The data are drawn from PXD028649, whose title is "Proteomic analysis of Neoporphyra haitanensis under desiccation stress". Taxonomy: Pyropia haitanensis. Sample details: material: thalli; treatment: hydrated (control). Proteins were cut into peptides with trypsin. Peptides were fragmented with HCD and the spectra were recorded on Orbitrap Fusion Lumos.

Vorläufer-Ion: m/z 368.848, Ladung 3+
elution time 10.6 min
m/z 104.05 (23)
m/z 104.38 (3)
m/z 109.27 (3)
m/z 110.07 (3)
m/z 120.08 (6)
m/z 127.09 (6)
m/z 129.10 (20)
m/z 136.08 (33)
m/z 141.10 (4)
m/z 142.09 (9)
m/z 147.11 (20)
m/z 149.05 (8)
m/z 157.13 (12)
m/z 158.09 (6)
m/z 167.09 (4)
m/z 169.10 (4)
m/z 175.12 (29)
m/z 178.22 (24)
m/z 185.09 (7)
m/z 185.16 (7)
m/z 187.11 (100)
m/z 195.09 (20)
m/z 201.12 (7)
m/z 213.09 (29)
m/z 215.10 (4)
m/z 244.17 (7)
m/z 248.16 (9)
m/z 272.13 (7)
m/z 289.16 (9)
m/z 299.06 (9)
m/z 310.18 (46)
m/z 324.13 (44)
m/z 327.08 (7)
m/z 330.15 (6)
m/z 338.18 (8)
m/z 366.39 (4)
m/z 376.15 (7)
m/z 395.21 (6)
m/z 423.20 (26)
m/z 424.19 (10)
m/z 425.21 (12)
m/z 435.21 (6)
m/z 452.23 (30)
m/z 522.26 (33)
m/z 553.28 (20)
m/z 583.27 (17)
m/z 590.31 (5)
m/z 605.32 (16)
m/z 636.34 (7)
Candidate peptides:
* GHEVVMYNR, 0.99
Formula: C47H73N15O14S
Share of listed intensity explained: 40%
Protein match: Uncharacterized protein (I4F81_000227, A0ACC3BI61)
Peak labels:
- M immonium, 104.05
- H immonium, 110.07
- Y immonium, 136.08
- y(1)-NH3, 158.09
- a(2), 167.09
- y(1), 175.12
- b(2), 195.09
- y(2)-NH3, 272.13
- y(2), 289.16
- b(3), 324.13
- a(4), 395.21
- b(4), 423.20
- y(3)-NH3, 435.21
- y(3), 452.23
- b(5), 522.26
- y(4), 583.27